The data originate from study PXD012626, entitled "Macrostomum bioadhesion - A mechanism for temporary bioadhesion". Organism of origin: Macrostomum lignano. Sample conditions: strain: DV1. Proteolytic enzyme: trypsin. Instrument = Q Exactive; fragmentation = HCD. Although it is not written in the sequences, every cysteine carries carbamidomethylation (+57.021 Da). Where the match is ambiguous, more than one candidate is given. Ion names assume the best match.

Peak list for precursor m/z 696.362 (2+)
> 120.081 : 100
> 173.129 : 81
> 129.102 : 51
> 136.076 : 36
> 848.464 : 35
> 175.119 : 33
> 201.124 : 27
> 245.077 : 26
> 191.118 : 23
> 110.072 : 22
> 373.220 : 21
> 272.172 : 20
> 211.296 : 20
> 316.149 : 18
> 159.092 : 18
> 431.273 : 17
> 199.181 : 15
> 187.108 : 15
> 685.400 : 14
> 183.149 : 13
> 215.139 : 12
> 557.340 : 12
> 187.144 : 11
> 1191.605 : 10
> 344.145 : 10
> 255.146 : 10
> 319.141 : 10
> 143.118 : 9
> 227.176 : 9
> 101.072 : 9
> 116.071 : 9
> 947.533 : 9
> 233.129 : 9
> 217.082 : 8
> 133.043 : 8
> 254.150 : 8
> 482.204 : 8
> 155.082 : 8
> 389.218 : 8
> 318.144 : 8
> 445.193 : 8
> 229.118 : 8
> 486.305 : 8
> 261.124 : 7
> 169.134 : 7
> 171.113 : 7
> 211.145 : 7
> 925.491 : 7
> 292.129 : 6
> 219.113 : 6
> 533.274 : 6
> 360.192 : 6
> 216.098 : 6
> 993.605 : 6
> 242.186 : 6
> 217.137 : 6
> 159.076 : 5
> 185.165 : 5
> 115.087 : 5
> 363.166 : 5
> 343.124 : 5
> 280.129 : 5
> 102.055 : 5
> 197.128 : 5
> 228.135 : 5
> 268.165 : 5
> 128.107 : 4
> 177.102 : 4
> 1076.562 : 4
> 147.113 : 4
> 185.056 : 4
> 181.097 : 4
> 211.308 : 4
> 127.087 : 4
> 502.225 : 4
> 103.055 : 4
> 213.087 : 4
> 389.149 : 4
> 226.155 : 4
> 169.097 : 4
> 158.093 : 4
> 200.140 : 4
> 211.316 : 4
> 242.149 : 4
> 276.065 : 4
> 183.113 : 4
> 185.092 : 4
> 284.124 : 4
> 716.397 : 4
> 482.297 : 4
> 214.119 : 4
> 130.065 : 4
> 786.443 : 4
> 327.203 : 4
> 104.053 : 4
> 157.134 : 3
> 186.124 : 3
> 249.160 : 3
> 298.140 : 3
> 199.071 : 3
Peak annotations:
101.072	imm Q
102.055	imm E
136.076	imm Y
158.093	y1-NH3+
173.129	a2+
175.119	y1+
183.113	b2-H2O+
201.124	b2+
255.146	y2-NH3+
272.172	y2+
298.140	b3-H2O+
316.149	b3+
344.145	DEV internal
363.166	YQA internal
373.220	y3+
445.193	b4+
486.305	y4+
557.340	y5+
685.400	y6+
848.464	y7+
947.533	y8+
1191.605	y10+
Top hit: SIDEVYQAITPR - 0.99
PTMs: none | Intensity explained: 35% | Cleavages seen: 10 of 11 | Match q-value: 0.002 | Precursor neutral mass: 1390.709 Da | Order not shown by the fragments: S1-I2